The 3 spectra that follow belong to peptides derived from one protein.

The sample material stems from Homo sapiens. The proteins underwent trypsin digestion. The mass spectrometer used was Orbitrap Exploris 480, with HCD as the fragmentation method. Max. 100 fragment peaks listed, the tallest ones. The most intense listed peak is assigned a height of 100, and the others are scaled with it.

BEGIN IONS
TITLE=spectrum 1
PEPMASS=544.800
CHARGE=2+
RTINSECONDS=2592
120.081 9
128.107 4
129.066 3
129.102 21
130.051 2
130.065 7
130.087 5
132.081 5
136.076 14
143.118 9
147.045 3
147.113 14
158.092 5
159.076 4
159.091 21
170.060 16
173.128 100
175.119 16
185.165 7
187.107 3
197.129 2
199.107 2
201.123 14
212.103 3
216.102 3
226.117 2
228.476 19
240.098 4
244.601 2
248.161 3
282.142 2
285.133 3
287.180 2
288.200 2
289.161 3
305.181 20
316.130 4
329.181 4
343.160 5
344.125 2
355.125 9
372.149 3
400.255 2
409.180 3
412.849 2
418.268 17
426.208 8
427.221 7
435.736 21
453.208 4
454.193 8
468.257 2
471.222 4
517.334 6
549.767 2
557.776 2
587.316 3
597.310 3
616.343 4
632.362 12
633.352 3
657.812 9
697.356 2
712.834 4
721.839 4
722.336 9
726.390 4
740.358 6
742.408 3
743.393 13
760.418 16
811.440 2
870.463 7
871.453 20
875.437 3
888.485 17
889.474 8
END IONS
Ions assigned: 173.13: a2, 129.10: y1-H2O, 435.74: y8-H2O²⁺, 305.18: y3, 871.45: y8-NH3, 888.49: y8, 418.27: y4, 760.42: y7, 201.12: b2, 147.11: y1, 743.39: y7-NH3, 632.36: y6, 870.46: y8-H2O, 517.33: y5, 343.16: internal QDV, 130.09: y1-NH3, 329.18: b3, 159.08: internal GT, 471.22: internal QQDV, 248.16: y2, 372.15: internal QQD, 742.41: y7-H2O, 400.26: y4-H2O
Top candidate: SIQQDVLGTK, secure, 99%

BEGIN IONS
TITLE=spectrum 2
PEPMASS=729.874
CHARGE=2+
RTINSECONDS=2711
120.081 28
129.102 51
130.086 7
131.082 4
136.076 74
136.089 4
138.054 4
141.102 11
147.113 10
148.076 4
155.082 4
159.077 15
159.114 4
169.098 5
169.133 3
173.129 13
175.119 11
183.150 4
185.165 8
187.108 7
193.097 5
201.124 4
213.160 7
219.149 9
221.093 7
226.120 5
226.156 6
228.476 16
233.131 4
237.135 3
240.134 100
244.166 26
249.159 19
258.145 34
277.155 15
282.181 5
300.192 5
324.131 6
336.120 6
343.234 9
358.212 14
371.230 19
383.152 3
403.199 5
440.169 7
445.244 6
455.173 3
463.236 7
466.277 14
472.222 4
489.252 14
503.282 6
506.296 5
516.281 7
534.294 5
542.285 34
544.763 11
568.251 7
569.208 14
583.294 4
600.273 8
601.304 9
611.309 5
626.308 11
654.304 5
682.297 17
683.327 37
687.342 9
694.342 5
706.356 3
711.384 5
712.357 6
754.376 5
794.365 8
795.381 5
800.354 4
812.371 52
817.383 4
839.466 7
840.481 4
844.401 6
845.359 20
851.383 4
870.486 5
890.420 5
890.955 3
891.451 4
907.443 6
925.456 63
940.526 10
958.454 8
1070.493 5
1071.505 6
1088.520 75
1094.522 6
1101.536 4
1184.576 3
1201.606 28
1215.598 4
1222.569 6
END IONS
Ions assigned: 240.13: b3-H2O, 1088.52: y9, 136.08: Y immonium, 925.46: y8, 812.37: y7, 129.10: y1-H2O, 683.33: y6, 258.15: b3, 1201.61: y10, 244.17: y2, 249.16: internal LY-CO, 371.23: b4, 277.16: internal LY, 159.08: b2, 489.25: y4, 358.21: y3, 626.31: y5, 544.76: y9²⁺, 147.11: y1, 601.30: y10²⁺, 343.23: a4, 794.37: y7-H2O, 185.17: internal VL-CO, 213.16: internal VL, 440.17: internal GHMN, 130.09: y1-NH3, 516.28: b5-H2O, 463.24: y8²⁺, 187.11: internal SV, 1071.51: y9-NH3, 226.16: y2-H2O, 324.13: internal EGH, 907.44: y8-H2O, 169.10: internal SV-H2O, 506.30: a5, 534.29: b5, 282.18: internal SVL-H2O, 300.19: internal SVL, 1070.49: y9-H2O, 1215.60: b11, 1101.54: b10, 159.11: internal SV-CO, 131.08: a2, 472.22: y4-NH3, 1184.58: y10-NH3, 455.17: internal EGHM, 383.15: internal HMN
Top candidate: ASVLYIEGHMNPK, secure, 99%

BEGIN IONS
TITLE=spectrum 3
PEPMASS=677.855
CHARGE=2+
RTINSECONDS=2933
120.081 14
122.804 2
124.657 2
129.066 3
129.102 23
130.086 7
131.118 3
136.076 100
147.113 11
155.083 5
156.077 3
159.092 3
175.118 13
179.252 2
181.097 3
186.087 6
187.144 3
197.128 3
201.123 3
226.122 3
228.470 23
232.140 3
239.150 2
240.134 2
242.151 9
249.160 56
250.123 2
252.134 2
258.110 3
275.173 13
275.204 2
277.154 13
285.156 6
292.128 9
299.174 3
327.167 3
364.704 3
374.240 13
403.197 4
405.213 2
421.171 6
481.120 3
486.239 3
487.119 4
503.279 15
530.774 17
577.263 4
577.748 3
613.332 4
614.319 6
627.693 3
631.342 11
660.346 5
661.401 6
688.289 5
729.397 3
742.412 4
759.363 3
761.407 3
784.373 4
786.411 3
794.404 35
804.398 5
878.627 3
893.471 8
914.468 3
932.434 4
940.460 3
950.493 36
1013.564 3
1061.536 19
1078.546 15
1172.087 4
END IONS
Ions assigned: 136.08: Y immonium, 249.16: a2, 950.49: y9, 794.40: y7, 129.10: y1-H2O, 530.77: y10-H2O²⁺, 503.28: y5, 1078.55: y10, 275.17: y3, 277.15: b2, 374.24: y4, 147.11: y1, 631.34: y6, 292.13: internal YQ, 242.15: internal LQ, 893.47: y8, 130.09: y1-NH3, 285.16: internal QGV, 614.32: y6-NH3, 421.17: internal YQE, 186.09: internal QG, 613.33: y6-H2O, 129.07: internal GA, 258.11: internal QE, 201.12: y2-NH3, 405.21: b3
Top candidate: YLQGVYQEVGAK, secure, 99%

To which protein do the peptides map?
PWWP domain-containing DNA repair factor 3A (PWWP3A, Q2TAK8).

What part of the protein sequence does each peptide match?
ASVLYIEGHMNPK (439-451), SIQQDVLGTK (523-532), YLQGVYQEVGAK (631-642).

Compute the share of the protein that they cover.
35 out of 710 residues (5%).